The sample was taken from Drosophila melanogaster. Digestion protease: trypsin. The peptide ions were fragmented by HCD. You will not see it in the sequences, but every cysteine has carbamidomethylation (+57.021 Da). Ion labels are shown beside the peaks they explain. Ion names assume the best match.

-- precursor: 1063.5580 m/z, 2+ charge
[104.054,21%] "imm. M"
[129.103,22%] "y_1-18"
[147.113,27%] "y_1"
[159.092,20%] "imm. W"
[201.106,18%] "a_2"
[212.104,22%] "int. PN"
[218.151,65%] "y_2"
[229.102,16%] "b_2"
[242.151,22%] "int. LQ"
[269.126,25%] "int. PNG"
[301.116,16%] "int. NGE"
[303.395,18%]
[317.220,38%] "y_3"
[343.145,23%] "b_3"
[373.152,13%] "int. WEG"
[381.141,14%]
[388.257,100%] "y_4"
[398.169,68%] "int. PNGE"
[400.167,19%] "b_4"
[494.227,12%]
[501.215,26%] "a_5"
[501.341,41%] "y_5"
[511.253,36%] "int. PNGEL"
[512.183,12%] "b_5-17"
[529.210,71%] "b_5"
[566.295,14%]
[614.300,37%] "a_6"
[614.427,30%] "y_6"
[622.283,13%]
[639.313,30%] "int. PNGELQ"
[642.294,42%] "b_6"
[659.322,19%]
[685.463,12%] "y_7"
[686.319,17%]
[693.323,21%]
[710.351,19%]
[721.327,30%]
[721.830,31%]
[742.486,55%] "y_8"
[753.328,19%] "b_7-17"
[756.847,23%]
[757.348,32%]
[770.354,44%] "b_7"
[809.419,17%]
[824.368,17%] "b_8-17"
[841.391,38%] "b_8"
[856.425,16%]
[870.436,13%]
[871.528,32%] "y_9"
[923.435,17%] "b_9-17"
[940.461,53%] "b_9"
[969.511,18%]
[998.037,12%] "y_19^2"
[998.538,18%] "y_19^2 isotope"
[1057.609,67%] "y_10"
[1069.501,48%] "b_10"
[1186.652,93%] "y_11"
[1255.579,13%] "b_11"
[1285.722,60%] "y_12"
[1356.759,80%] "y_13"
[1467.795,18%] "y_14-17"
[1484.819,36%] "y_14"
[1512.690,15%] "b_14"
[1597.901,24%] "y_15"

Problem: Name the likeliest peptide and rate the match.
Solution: MPNGELQAVEWEGALIAVAK
Conf.: 99%
Other candidates: none found

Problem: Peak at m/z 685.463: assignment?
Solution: The identity of the m/z 685.463 peak is y_7: the last 7 residues (ALIAVAK), charge 1+.